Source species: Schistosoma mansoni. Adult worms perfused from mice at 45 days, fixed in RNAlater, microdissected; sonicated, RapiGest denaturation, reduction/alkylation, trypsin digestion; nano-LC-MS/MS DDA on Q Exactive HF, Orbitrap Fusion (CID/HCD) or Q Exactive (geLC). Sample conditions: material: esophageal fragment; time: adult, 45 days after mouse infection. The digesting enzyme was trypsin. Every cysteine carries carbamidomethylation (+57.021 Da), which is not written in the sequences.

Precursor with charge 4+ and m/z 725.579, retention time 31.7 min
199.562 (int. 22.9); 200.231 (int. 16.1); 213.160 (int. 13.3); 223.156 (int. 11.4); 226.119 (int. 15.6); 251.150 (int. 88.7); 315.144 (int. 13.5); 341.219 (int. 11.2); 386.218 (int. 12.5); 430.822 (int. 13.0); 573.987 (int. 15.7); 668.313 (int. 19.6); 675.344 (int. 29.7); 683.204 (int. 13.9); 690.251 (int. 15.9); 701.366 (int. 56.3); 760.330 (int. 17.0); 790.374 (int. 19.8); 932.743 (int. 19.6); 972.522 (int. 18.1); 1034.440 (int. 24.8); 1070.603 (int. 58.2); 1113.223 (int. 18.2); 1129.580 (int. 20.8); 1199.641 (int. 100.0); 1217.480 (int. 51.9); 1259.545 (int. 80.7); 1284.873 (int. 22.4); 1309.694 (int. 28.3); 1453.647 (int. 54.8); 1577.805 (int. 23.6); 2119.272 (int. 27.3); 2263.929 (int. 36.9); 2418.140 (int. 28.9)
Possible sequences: {"VIQWCTYHKDDPPPQEDDENKER": "90%"}
Modified residues: only the fixed ones; Molecular formula: C124H183N35O44S; Share of listed intensity explained: 23%; Bond coverage: 7 of 22; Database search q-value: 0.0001
Assigned peaks: 213.160 b2+, 341.219 b3+, 675.344 y5+, 790.374 y6+, 1034.440 y8+, 1259.545 y10+, 1453.647 y12+